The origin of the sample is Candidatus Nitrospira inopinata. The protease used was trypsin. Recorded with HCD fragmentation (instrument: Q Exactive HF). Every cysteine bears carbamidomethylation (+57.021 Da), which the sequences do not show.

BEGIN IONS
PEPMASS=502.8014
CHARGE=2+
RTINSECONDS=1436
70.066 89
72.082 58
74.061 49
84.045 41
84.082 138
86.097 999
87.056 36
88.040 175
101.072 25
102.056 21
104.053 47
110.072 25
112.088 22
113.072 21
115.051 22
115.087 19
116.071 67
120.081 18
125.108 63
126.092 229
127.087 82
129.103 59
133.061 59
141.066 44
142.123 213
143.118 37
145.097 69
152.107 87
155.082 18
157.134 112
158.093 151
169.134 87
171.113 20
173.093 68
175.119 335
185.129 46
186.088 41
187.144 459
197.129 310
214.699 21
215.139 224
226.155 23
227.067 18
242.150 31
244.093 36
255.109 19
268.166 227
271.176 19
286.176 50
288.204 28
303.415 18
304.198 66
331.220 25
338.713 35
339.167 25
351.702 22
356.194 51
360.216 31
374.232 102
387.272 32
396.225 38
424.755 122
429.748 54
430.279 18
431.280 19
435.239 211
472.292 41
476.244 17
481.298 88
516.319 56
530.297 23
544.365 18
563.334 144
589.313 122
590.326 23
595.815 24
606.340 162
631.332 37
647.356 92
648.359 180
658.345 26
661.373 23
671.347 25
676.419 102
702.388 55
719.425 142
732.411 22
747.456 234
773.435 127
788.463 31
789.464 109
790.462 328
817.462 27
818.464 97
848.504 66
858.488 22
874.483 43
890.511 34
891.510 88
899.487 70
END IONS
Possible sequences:
1) LTALK(+27.99)M(+15.99)KR [possible, 60%]
2) LTALKM(+15.99)K(+27.99)R [unlikely, 30%]
The fragments leave the site open.
From protein: Periplasmic heavy metal sensor (NITINOP_2655, A0A0S4KYV7)
Position in protein: 132-139
Protein's organism: Candidatus Nitrospira
Peak labels (best match): {"T immonium": 74.061, "K-NH3 immonium": 84.082, "L/I immonium": 86.097, "M immonium": 104.053, "R-NH3 immonium": 112.088, "int. TA-CO": 145.097, "int. TA-H2O": 155.082, "int. AL-CO": 157.134, "y1-NH3": 158.093, "int. TA": 173.093, "y1": 175.119, "int. AL": 185.129, "a2": 187.144, "b2-H2O": 197.129, "b2": 215.139, "b3-H2O": 268.166, "b3": 286.176, "y5++": 360.216, "y4-NH3": 589.313, "y4": 606.340, "b6": 702.388, "y5": 719.425, "y6-NH3": 773.435, "y6": 790.462, "y7-NH3": 874.483, "y7": 891.510}